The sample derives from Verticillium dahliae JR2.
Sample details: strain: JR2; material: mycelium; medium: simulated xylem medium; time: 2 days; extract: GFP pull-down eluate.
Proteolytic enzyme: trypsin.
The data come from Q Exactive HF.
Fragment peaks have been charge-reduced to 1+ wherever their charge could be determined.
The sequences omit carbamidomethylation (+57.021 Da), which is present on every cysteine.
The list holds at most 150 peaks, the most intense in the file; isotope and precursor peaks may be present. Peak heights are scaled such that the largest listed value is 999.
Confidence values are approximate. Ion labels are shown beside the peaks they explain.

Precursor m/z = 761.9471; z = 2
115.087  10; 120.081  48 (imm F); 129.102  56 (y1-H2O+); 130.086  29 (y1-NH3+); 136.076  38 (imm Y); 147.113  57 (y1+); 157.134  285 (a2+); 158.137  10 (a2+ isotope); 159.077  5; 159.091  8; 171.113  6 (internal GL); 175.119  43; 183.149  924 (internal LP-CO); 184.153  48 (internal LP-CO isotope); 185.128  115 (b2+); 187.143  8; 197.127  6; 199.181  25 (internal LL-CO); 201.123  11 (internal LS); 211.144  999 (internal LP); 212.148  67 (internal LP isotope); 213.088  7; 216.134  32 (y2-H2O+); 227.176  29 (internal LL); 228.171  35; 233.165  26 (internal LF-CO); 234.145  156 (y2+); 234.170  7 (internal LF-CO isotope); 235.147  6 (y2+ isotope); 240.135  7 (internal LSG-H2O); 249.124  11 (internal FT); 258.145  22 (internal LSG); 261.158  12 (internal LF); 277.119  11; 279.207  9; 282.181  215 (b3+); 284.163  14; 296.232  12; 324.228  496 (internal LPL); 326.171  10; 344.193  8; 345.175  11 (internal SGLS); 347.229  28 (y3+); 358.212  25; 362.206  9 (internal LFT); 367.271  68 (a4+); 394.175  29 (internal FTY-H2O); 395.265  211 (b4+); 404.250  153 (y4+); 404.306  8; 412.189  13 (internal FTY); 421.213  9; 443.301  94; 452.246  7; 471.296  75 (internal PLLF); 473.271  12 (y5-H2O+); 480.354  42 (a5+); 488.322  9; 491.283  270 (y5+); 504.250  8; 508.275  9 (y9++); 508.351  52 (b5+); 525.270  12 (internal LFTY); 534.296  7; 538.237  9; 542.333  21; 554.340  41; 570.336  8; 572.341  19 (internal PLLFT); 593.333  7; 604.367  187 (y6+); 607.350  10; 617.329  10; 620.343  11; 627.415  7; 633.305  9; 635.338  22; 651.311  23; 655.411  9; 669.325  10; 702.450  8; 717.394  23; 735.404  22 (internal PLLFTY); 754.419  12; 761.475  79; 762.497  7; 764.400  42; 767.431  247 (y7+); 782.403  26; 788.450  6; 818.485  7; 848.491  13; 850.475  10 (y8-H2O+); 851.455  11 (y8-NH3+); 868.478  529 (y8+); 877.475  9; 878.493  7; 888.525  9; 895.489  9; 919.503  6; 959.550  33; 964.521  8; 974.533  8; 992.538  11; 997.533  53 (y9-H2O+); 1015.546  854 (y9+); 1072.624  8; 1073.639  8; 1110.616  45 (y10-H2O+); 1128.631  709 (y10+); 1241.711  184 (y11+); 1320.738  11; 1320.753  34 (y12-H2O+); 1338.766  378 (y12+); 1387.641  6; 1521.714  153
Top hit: ALPLLFTYLSGLSK
Reliability: 0.99
Next best: n/a
Molecular formula: C74H119N15O19 | Error: -0.7 ppm | Share of listed intensity explained: 88% | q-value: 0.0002 | Order not fixed by the main ion series: A1-L2